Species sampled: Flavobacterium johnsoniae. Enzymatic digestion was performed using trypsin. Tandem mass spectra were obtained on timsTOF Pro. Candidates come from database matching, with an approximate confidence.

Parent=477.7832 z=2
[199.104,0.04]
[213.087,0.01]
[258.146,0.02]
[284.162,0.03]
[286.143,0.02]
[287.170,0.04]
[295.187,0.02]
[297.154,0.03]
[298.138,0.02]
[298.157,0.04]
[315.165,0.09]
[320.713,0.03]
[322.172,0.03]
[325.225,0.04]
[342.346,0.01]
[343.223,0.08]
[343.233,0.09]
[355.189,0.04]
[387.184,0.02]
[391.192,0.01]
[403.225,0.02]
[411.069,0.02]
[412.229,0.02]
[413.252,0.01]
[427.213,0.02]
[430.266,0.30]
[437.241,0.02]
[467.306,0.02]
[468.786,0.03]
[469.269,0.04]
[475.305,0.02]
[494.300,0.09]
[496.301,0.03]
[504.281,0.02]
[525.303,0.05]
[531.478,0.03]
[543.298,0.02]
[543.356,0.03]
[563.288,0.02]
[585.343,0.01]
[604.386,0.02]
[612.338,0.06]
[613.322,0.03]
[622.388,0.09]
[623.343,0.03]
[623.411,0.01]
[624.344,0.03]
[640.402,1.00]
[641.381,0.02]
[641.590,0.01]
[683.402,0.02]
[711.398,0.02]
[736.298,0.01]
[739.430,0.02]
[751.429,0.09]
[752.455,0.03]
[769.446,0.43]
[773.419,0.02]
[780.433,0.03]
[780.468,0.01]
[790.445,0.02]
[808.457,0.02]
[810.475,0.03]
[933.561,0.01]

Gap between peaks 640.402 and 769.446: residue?
The difference is 129.044, which corresponds to glutamate (E), residue mass 129.043.

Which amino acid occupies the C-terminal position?
Lysine [K].

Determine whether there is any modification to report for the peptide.
No.

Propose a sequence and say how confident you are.
#1 GKEPISPVK	very strong

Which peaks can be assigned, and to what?
343.233 y3; 430.266 y4; 640.402 y6; 769.446 y7; 315.165 b3; 525.303 b5; 612.338 b6; 808.457 b8; 325.225 y3-18; 622.388 y6-18; 751.429 y7-18; 297.154 b3-18; 298.138 b3-17; 298.157 b6-17(2+); 790.445 b8-18; 287.170 a3; 469.269 precursor-17(2+); 258.146 internal KE; 284.162 internal SPV; 494.300 internal PISPV

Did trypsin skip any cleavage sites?
n = 1; after K2.